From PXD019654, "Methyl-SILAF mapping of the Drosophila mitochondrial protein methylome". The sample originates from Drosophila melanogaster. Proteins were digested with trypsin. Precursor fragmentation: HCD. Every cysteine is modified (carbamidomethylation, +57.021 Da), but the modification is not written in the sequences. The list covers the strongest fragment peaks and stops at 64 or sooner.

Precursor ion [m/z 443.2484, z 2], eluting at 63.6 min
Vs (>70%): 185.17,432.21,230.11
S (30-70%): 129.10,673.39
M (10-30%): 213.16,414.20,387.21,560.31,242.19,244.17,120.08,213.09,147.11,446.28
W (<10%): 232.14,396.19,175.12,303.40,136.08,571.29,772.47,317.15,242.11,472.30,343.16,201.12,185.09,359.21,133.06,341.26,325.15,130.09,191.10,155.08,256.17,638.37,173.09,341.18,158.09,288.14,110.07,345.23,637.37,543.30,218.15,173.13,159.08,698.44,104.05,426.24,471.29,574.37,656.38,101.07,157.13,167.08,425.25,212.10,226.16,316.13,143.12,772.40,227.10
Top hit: IKVMPSPN
Assignment confidence: very strong
Modifications: none | Theoretical neutral mass: 884.4790 Da | Matched intensity: 24% | Neutral mass: 884.482 Da | Residues whose order the peaks leave open: none
Fragment assignments: [(133.06, "y1"), (230.11, "y2"), (317.15, "y3"), (414.20, "y4"), (772.40, "y7"), (242.19, "b2"), (341.26, "b3"), (472.30, "b4"), (656.38, "b6"), (212.10, "y2-H2O"), (213.09, "y2-NH3"), (396.19, "y4-H2O"), (638.37, "b6-H2O"), (316.13, "internal MPS"), (359.21, "internal KVM"), (104.05, "imm(M)")]